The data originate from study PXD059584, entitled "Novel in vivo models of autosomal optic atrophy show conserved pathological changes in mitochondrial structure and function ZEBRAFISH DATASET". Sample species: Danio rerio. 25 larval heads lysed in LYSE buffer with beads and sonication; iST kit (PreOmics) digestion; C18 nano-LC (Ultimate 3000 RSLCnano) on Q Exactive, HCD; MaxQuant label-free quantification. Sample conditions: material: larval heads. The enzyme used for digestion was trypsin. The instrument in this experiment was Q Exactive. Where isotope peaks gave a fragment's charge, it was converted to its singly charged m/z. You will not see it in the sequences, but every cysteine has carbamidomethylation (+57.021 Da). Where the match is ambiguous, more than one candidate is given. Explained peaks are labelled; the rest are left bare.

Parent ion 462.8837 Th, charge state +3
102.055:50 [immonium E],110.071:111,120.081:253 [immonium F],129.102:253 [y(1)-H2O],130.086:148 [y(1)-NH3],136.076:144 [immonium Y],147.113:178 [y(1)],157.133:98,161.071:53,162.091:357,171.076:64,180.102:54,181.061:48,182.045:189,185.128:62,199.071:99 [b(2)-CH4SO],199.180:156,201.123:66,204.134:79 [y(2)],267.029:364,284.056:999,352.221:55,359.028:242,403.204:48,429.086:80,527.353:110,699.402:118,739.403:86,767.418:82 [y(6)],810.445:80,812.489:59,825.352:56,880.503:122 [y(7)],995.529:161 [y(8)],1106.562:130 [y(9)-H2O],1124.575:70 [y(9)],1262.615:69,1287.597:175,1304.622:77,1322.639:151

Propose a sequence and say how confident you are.
DM[Oxidation]EDLFRPYGK, probability 99%

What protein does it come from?
Nuclear receptor coactivator 5 isoform X1 (ncoa5, A0A8M2BDI8), residues 43 to 53.

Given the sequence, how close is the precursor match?
Computed m/z 462.8835, giving +0.5 ppm error.

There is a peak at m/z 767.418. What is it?
The peak at m/z 767.418 is assigned to y(6), which represents the last 6 residues (FRPYGK), charge 1+.